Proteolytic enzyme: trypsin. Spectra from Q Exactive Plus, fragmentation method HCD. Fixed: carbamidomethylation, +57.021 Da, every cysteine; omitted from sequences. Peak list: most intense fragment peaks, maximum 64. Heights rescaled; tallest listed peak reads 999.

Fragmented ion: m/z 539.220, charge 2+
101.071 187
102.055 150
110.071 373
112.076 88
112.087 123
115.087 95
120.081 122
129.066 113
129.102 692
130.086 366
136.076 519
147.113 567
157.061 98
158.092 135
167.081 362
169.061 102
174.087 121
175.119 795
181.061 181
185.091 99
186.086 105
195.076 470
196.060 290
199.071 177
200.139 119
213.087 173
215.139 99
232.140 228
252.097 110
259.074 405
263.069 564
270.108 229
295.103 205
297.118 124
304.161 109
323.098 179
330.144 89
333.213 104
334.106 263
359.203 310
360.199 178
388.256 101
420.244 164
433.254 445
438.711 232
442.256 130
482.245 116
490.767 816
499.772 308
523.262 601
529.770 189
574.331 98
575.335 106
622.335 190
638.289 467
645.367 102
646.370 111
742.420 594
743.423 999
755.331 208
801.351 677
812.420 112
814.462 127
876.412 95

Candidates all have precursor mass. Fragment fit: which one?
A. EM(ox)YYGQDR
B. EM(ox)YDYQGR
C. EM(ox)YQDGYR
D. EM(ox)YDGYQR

(B)

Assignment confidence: almost certain, 99%
Assigned peaks: 101.07: Q immonium; 102.06: a1; 112.09: R-NH3 immonium; 136.08: Y immonium; 158.09: y1-NH3; 175.12: y1; 213.09: b2-CH4SO; 232.14: y2; 259.07: b2-H2O; 360.20: y3; 523.26: y4; 638.29: y5; 801.35: y6